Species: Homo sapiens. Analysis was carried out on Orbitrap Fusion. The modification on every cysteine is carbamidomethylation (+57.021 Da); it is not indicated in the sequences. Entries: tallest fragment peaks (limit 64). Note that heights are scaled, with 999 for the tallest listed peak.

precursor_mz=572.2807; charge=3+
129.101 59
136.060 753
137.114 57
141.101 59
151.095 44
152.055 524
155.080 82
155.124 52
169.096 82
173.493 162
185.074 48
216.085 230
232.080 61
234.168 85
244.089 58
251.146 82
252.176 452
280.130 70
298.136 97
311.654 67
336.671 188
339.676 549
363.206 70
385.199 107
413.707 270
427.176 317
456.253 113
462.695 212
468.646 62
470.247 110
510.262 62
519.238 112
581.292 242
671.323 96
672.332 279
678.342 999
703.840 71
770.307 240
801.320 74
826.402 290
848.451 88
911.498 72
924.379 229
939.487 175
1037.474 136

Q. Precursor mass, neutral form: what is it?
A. Taking the proton mass 1.00728 off the m/z and then multiplying by 3 gives 1713.820 Da.

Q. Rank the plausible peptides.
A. IHR(+10)AS(ph)DPGLPAEEPK(+8), 99%

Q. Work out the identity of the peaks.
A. y1-H2O+ = 137.114 | internal PA-CO = 141.101 | internal PG = 155.080 | y1+ = 155.124 | internal PA = 169.096 | y2-H2O+ = 234.168 | b2+ = 251.146 | y2+ = 252.176 | internal PAE = 298.136 | b6-H3PO4++ = 336.671 | y6++ = 339.676 | y3-H2O+ = 363.206 | b7-H3PO4++ = 385.199 | b8-H3PO4++ = 413.707 | internal PAEE = 427.176 | b8++ = 462.695 | b9-H3PO4++ = 470.247 | y4+ = 510.262 | b9++ = 519.238 | y5+ = 581.292 | b6-H3PO4+ = 672.332 | y6+ = 678.342 | b6+ = 770.307 | b8-H3PO4+ = 826.402 | y8+ = 848.451 | b8+ = 924.379 | b9-H3PO4+ = 939.487 | b9+ = 1037.474

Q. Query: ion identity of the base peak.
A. The peak at m/z 678.342 is the ion y6+, which here means the last 6 residues (PAEEPK), charge 1+.

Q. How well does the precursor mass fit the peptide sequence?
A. The deviation from the calculated m/z of 572.2808 is -0.2 ppm.

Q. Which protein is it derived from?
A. Multifunctional protein CAD (CAD, P27708), residues 1855 to 1869.